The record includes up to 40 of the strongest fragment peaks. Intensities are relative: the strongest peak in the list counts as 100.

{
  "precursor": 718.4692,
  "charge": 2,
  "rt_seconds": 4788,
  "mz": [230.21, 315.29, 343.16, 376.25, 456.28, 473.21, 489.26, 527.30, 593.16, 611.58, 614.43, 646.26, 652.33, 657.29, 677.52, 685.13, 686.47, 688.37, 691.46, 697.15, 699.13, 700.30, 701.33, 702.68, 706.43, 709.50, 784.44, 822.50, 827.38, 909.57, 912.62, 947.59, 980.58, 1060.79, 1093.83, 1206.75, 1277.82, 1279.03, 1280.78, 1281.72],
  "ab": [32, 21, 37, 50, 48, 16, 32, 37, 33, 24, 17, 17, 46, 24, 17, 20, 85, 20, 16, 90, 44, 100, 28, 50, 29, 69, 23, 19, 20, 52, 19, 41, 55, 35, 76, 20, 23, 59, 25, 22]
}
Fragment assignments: 376.25 (y1) | 489.26 (y2) | 652.33 (y3) | 822.50 (y4) | 909.57 (y5) | 980.58 (y6) | 1093.83 (y7) | 343.16 (b1) | 456.28 (b2) | 527.30 (b3) | 614.43 (b4) | 784.44 (b5) | 947.59 (b6) | 1060.79 (b7) | 315.29 (a1) | 709.50 (p-H2O++)
Ranked matches:
* [+229.1629]-ILASK[+42.0106]YLK[+229.1629] [near certain, 99%]
Modified residues: a TMT 6/10/11-plex tag on the N-terminus, acetylation on K5 and a TMT 6/10/11-plex tag on K8
Intensity explained: 44%
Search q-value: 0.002
From protein: Chromatin accessibility complex protein 1 (CHRAC1, Q9NRG0)
Organism: Homo sapiens

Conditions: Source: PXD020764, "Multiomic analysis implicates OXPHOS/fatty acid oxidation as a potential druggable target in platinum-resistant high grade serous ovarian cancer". Source species: Homo sapiens. Digestion of the proteins employed trypsin. MS/MS on Orbitrap Fusion, fragmentation by CID. Fragment tolerance: 0.5 m/z.